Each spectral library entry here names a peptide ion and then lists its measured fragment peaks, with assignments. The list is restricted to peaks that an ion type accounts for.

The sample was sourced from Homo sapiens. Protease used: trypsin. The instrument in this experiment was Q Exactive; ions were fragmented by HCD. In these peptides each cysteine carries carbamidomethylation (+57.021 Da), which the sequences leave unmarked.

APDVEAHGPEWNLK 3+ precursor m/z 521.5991
110.07 ... 73 = imm H
129.10 ... 100 = y1-H2O
130.09 ... 45 = y1-NH3
141.10 ... 55 = a2
147.11 ... 87 = y1
169.10 ... 24 = b2
260.20 ... 20 = y2
374.25 ... 18 = y3
490.75 ... 31 = y8++
497.92 ... 87 = y13+++
512.24 ... 24 = b5
526.28 ... 23 = y9++
560.33 ... 20 = y4
590.80 ... 22 = y10++
640.33 ... 40 = y11++
697.85 ... 88 = y12++
720.35 ... 21 = b7
746.38 ... 23 = y13++
786.42 ... 31 = y6
843.45 ... 76 = y7
980.52 ... 22 = y8
ID confidence: 99%

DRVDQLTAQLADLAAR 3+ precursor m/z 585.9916
175.12 ... 28 = y1
405.71 ... 27 = b7-H2O++
414.72 ... 29 = b7++
430.29 ... 50 = y4
441.23 ... 22 = b8-H2O++
545.31 ... 46 = y5
614.30 ... 49 = b5
616.35 ... 100 = y6
727.38 ... 45 = b6
729.44 ... 72 = y7
810.41 ... 17 = b7-H2O
828.43 ... 33 = b7
840.46 ... 22 = y8-NH3
857.49 ... 30 = y8
899.46 ... 30 = b8
1027.53 ... 54 = b9
ID confidence: 99%

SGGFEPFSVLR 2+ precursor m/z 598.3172
84.05 ... 15 = imm E-H2O
86.10 ... 100 = imm L/I
102.06 ... 21 = imm E
120.08 ... 60 = imm F
145.06 ... 6 = b2
175.12 ... 15 = y1
202.09 ... 9 = b3
321.16 ... 12 = a4
349.16 ... 4 = b4
359.72 ... 7 = y6++
474.30 ... 4 = y4
718.44 ... 59 = y6
847.47 ... 15 = y7
ID confidence: 99%

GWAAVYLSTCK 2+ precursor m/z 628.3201
129.10 ... 74 = y1-H2O
130.09 ... 26 = y1-NH3
136.08 ... 79 = imm Y
147.11 ... 64 = y1
159.09 ... 31 = imm W
216.11 ... 55 = a2
244.11 ... 100 = b2
287.15 ... 38 = a3
297.14 ... 37 = b3-H2O
307.15 ... 29 = y2
315.15 ... 89 = b3
386.18 ... 31 = b4
408.20 ... 22 = y3
495.23 ... 52 = y4
608.31 ... 29 = y5
771.38 ... 73 = y6
870.46 ... 43 = y7
941.49 ... 45 = y8
1012.52 ... 52 = y9
ID confidence: 99%